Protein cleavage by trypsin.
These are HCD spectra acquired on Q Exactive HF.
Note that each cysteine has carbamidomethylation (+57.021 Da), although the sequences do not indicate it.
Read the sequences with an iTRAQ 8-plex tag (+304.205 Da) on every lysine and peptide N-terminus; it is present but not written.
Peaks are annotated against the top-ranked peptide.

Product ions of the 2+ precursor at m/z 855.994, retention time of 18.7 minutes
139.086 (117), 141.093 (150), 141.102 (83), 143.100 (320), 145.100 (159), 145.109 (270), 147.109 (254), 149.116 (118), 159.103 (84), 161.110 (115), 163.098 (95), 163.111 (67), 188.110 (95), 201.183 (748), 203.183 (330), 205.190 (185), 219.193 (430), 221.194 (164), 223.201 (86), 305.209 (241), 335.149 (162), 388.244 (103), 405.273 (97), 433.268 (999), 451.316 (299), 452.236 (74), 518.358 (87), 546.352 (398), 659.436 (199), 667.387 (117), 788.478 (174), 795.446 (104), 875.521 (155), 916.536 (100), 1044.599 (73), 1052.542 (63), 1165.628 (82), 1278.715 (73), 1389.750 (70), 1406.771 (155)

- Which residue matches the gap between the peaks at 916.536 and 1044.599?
  The gap comes to 128.063. The residue that fits is glutamine (Q), residue mass 128.059.

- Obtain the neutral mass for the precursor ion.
  Subtract 1.00728 from the m/z and multiply the result by 2: 1709.973 Da.

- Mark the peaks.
  305.209: tag ion, 405.273: a1, 433.268: b1, 451.316: y1, 518.358: a2, 546.352: b2, 659.436: b3, 667.387: y3, 788.478: b4, 795.446: y4, 916.536: b5, 1044.599: b6, 1052.542: y6, 1165.628: y7, 1278.715: y8

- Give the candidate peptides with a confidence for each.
    QIIEQQSEK (prob. 0.99)

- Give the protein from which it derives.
  NAD(P)H-quinone oxidoreductase subunit K (ndhK, B0JSV5), residues 11 to 19.

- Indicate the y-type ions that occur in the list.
  y1, y3, y4, y6, y7 and y8.